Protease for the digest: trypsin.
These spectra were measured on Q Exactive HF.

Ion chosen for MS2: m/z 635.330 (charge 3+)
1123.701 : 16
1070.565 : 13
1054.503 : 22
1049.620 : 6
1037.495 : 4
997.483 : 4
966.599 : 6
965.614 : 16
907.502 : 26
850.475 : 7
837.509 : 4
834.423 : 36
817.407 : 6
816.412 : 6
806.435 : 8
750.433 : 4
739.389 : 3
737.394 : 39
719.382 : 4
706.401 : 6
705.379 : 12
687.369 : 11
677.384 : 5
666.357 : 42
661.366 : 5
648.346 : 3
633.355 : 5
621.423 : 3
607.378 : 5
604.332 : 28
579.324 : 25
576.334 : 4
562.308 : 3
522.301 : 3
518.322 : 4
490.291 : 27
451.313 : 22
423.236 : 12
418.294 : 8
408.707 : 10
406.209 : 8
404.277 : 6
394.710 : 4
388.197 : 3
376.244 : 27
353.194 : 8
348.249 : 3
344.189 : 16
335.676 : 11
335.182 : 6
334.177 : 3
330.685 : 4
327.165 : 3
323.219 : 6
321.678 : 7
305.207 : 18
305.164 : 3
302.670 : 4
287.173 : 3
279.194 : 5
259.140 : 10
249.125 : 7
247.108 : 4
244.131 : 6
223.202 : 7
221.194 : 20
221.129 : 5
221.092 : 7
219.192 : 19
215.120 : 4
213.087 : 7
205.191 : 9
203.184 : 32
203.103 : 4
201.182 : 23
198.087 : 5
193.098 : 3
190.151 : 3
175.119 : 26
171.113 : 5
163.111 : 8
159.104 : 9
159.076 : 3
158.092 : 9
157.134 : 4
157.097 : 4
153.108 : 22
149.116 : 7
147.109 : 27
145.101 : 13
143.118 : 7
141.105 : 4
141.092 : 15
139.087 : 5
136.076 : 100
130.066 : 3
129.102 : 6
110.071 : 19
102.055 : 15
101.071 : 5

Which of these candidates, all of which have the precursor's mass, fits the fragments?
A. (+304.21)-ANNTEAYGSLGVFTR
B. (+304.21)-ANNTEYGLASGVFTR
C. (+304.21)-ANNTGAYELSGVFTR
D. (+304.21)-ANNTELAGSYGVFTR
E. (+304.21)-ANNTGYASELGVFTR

Final answer: B, (+304.21)-ANNTEYGLASGVFTR. b and y ions with a match: 10 for A, 16 for B, 9 for C, 10 for D and 8 for E.

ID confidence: firm
Fragment matches:
175.119	y1
423.236	y3
522.301	y4
579.324	y5
666.357	y6
737.394	y7
850.475	y8
907.502	y9
1070.565	y10
376.244	b1
490.291	b2
604.332	b3
705.379	b4
834.423	b5
997.483	b6
1054.503	b7
158.092	y1-NH3
259.140	y2-NH3
406.209	y3-NH3
648.346	y6-H2O
719.382	y7-H2O
687.369	b4-H2O
816.412	b5-H2O
817.407	b5-NH3
1037.495	b7-NH3
348.249	a1
576.334	a3
677.384	a4
129.102	internal GV-CO
143.118	internal GL-CO
157.097	internal GV
159.076	internal AS
171.113	internal GL
193.098	internal YG-CO
221.092	internal YG
244.131	internal SGV
334.177	internal YGL
102.055	immonium E
136.076	immonium Y